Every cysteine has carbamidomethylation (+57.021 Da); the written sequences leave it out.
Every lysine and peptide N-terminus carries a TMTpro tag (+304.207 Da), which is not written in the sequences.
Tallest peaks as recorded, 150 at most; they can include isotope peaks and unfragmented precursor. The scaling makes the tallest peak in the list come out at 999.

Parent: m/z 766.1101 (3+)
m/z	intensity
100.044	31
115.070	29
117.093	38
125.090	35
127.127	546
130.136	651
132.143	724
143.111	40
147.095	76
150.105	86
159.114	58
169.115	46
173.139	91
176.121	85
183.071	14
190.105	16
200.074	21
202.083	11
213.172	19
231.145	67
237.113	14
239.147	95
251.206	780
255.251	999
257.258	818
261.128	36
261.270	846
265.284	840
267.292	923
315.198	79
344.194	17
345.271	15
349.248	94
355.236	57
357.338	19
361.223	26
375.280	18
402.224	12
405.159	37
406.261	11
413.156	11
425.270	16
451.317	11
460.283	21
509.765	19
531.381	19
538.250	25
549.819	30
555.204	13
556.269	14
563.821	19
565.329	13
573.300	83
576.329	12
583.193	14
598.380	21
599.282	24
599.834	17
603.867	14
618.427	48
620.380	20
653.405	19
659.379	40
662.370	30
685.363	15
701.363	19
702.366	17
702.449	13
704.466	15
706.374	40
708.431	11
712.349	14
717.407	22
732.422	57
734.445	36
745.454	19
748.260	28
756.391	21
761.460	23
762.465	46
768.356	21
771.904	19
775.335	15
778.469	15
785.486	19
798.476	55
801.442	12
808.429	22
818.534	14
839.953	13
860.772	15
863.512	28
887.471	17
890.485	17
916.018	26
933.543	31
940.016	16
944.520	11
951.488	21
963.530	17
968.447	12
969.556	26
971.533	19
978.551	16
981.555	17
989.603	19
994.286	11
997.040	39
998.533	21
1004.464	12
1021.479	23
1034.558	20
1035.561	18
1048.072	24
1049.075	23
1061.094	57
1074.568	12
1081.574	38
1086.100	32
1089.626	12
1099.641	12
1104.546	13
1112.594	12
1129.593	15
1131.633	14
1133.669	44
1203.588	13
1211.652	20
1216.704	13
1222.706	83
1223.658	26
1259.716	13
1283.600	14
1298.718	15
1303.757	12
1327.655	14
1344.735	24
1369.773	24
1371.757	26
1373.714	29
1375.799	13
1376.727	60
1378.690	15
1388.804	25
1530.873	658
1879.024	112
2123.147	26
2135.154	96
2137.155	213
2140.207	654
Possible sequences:
- LLSSITEDKQPDSVR, probability 0.90
Modifications: only the fixed ones; Explained intensity: 18%; Cleavages seen: 8 of 14; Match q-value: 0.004; Protein: tRNA-specific adenosine deaminase 1 (Adat1, A0A9J7K3V2); Neutral mass: 2295.308 Da; Residues the ladder does not order: S4-I5, T6-D8, P11-D12, S13-R15
Fragment matches: reporter (127.127) | reporter (130.136) | reporter (132.143) | y3-NH3 (344.194) | y3 (361.223) | b2 (531.381) | y5 (573.300) | y6 (701.363) | y6 isotope (702.366) | b5 (818.534) | y12 2+ (839.953) | y14 2+ (940.016) | y7 (1133.669) | y14 (1879.024)

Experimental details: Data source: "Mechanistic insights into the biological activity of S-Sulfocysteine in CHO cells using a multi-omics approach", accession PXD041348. This sample is of Cricetulus griseus origin. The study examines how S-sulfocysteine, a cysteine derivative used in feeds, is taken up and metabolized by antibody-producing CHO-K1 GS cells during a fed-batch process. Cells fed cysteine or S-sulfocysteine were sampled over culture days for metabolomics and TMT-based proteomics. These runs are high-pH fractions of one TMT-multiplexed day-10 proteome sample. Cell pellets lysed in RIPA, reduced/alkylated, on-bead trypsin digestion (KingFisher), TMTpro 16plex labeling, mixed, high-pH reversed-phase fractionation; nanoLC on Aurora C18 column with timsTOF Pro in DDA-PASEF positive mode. Digestion was done with trypsin. Acquisition instrument: timsTOF Pro.